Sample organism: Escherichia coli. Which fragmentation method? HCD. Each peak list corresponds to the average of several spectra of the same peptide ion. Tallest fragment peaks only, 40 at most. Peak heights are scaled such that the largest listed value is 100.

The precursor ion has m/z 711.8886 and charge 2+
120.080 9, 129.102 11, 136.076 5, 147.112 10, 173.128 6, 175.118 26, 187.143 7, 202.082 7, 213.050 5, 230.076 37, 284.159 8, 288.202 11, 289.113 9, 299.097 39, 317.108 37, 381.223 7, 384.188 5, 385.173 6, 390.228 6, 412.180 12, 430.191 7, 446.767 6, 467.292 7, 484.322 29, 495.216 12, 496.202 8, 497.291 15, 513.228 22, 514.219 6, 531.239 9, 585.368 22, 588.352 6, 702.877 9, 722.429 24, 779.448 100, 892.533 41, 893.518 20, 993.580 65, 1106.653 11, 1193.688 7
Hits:
* DNSLTIGHTPLVR [99%]
Mods: none | Chemical formula: C61H103N19O20 | Theoretical neutral mass: 1421.7627 Da | Share of listed intensity explained: 82% | Bonds covered: 9 of 12 | Residues the ladder does not order: D1-N2, P10-V12
Interpreted peaks: 175.118 y1, 484.322 y4, 585.368 y5, 722.429 y6, 779.448 y7, 390.228 y7^2, 892.533 y8, 446.767 y8^2, 993.580 y9, 497.291 y9^2, 1106.653 y10, 1193.688 y11, 230.076 b2, 317.108 b3, 430.191 b4, 531.239 b5, 467.292 y4-NH3, 381.223 y7-H2O^2, 588.352 y11-H2O^2, 213.050 b2-NH3, 299.097 b3-H2O, 412.180 b4-H2O, 513.228 b5-H2O, 202.082 a2, 289.113 a3, 702.877 precursor-H2O^2